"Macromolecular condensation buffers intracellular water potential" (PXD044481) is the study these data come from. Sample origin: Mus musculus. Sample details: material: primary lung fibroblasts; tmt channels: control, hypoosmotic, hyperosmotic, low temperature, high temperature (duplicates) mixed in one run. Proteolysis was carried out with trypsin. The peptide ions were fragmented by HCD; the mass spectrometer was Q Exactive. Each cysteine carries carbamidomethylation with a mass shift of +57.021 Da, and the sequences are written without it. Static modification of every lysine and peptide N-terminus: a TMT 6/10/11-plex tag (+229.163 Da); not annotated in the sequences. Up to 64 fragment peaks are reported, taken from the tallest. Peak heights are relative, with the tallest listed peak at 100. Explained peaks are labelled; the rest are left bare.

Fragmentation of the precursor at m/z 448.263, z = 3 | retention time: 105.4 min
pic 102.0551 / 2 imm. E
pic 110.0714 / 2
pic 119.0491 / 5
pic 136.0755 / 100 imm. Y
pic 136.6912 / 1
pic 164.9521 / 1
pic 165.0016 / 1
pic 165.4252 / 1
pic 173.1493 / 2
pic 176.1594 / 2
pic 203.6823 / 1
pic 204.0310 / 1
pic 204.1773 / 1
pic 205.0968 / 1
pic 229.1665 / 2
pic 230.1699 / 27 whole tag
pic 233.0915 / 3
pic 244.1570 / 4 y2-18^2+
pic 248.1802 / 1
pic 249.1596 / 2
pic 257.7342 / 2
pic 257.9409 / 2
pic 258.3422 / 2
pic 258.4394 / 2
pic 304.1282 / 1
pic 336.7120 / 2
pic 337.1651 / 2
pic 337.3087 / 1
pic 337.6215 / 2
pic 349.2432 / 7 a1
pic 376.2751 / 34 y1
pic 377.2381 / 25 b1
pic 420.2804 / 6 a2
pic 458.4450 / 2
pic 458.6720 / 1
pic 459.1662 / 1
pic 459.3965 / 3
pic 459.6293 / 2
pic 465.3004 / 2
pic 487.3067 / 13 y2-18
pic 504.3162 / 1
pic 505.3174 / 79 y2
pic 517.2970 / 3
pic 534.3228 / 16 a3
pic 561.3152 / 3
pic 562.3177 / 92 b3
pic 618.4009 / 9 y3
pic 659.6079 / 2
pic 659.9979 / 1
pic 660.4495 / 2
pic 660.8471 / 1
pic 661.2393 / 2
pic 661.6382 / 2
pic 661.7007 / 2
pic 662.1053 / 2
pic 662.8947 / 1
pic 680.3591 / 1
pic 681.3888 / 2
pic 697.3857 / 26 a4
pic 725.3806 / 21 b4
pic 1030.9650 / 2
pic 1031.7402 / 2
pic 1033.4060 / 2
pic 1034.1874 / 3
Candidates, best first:
1. FANYIEK, probability 90%
Modified residues: only the fixed ones
Intensity explained: 83%
Cleavages seen: 5 of 6
Protein: Desmin (Des, P31001)
Neutral mass: 1341.767 Da